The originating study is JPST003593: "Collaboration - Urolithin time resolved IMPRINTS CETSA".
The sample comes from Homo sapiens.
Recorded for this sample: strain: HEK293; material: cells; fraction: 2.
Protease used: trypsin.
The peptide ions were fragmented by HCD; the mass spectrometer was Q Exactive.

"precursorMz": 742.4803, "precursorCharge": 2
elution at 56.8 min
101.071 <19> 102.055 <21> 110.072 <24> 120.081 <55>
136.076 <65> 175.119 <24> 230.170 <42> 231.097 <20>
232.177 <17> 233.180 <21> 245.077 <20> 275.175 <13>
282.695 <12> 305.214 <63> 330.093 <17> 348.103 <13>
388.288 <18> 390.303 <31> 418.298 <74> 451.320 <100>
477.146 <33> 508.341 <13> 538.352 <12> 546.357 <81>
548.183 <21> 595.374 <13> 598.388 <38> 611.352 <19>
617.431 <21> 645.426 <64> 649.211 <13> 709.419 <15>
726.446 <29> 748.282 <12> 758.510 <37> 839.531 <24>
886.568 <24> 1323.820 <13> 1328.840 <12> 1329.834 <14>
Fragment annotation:
ion	m/z
y1 +K[TMTpro]	451.320
y2 +F	598.388
y3 +Q	726.446
y4 +I	839.531
b1 +[TMTpro]-L	418.298
b2 +Q	546.357
b3 +V	645.426
b4 +I	758.510
b5 +Q	886.568
y3-NH3	709.419
a1	390.303
a3	617.431
immonium Q	101.071
immonium F	120.081
tag ion	305.214
Peptide: [TMTpro]-LQVIQFK[TMTpro] (firm, 99%)
Mods: a TMTpro tag on the N-terminus and a TMTpro tag on K7
Theoretical neutral mass: 1482.9419 Da
Precursor mass error: +2.8 ppm
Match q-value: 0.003
From protein: Short-chain specific acyl-CoA dehydrogenase, mitochondrial (ACADS, P16219)
Residues: 307-313
Protein's organism: Homo sapiens
Measured neutral mass: 1482.946 Da
Residues the ladder does not order: none